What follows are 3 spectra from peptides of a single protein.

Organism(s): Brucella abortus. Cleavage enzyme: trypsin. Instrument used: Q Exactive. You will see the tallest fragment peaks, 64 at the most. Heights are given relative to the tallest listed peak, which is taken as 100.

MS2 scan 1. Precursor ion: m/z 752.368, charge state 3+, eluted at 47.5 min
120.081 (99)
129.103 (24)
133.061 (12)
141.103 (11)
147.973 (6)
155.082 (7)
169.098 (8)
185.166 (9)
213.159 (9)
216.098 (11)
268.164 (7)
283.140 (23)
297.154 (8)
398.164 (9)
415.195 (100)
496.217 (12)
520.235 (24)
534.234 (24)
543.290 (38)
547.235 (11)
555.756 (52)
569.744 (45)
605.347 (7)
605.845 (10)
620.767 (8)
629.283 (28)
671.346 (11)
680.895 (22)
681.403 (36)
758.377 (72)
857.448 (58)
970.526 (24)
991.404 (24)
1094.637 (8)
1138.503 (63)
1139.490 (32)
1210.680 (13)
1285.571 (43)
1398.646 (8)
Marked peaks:
m/z 133.061: y1
m/z 415.195: y4
m/z 543.290: y5
m/z 671.346: y6
m/z 758.377: y7
m/z 857.448: y8
m/z 970.526: y9
m/z 169.098: b2
m/z 991.404: b10
m/z 496.217: b10 2+
m/z 1138.503: b11
m/z 569.744: b11 2+
m/z 1285.571: b12
m/z 1398.646: b13
m/z 398.164: y4-NH3
m/z 141.103: a2
m/z 155.082: PG internal
m/z 185.166: LV-CO internal
m/z 213.159: LV internal
m/z 216.098: SQ internal
m/z 283.140: PAN internal
m/z 120.081: immonium F
Proposed peptide: APANVDHGDNFFLVSQKPGQN
ID confidence: 0.99

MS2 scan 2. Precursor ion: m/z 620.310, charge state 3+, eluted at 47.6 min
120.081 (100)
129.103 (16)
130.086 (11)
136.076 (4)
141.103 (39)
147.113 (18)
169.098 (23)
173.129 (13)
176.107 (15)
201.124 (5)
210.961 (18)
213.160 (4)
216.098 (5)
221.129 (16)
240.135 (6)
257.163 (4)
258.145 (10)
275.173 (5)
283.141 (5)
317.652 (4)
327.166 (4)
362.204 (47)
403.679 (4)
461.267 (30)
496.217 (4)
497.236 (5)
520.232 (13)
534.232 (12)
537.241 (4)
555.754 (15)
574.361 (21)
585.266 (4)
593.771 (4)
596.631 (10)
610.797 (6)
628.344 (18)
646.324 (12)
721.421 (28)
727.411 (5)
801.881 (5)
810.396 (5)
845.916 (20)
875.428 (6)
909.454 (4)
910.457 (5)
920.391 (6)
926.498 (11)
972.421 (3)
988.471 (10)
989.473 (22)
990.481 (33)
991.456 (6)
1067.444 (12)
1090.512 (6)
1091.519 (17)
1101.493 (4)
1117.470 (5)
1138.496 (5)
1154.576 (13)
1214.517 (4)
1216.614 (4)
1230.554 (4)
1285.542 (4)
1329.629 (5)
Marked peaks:
m/z 147.113: y1
m/z 275.173: y2
m/z 362.204: y3
m/z 461.267: y4
m/z 574.361: y5
m/z 721.421: y6
m/z 1154.576: y10
m/z 646.324: y11 2+
m/z 810.396: y14 2+
m/z 845.916: y15 2+
m/z 596.631: y16 3+
m/z 169.098: b2
m/z 240.135: b3
m/z 496.217: b10 2+
m/z 1138.496: b11
m/z 1285.542: b12
m/z 129.103: y1-H2O
m/z 130.086: y1-NH3
m/z 257.163: y2-H2O
m/z 258.145: y2-NH3
m/z 801.881: y14-NH3 2+
m/z 141.103: a2
m/z 213.160: LV internal
m/z 216.098: SQ internal
m/z 283.141: PAN internal
m/z 497.236: PANVD internal
m/z 120.081: immonium F
Proposed peptide: APANVDHGDNFFLVSQK
ID confidence: 0.99

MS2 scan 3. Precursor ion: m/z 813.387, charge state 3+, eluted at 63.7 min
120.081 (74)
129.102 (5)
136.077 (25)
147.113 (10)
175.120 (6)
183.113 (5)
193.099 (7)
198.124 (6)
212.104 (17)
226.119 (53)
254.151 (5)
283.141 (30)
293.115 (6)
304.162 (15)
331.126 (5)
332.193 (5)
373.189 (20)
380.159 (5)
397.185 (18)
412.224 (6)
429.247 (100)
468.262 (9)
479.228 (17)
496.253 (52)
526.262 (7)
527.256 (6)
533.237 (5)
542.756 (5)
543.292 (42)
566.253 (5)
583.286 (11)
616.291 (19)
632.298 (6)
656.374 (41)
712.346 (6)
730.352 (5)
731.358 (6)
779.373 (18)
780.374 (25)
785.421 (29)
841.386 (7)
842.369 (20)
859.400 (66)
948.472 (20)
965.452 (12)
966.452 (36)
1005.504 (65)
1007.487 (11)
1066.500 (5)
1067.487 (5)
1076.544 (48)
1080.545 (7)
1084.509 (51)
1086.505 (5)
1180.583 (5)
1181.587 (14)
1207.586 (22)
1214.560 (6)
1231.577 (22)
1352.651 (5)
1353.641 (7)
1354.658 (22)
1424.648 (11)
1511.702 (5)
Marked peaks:
m/z 147.113: y1
m/z 332.193: y3
m/z 429.247: y4
m/z 543.292: y5
m/z 656.374: y6
m/z 785.421: y7
m/z 948.472: y8
m/z 1005.504: y9
m/z 1076.544: y10
m/z 1207.586: y11
m/z 1354.658: y12
m/z 283.141: b3
m/z 397.185: b4
m/z 496.253: b5
m/z 583.286: b6
m/z 730.352: b7
m/z 859.400: b8
m/z 1084.509: b10
m/z 1231.577: b11
m/z 129.102: y1-H2O
m/z 412.224: y4-NH3
m/z 526.262: y5-NH3
m/z 380.159: b4-NH3
m/z 479.228: b5-NH3
m/z 566.253: b6-NH3
m/z 712.346: b7-H2O
m/z 841.386: b8-H2O
m/z 842.369: b8-NH3
m/z 1066.500: b10-H2O
m/z 1067.487: b10-NH3
m/z 1214.560: b11-NH3
m/z 468.262: a5
m/z 198.124: PQ-CO internal
m/z 212.104: NP internal
m/z 226.119: PQ internal
m/z 293.115: YE internal
m/z 373.189: PQF internal
m/z 120.081: immonium F
m/z 136.077: immonium Y
Proposed peptide: PGQNVSFEPQFMAGYELNPNAK
ID confidence: 0.99

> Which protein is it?
Uncharacterized protein (BruAb1_0078, Q57FT8).

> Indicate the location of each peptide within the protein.
APANVDHGDNFFLVSQK (57-73), APANVDHGDNFFLVSQKPGQN (57-77), PGQNVSFEPQFMAGYELNPNAK (74-95).

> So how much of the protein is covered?
The covered part amounts to 39 of 167 residues (23%).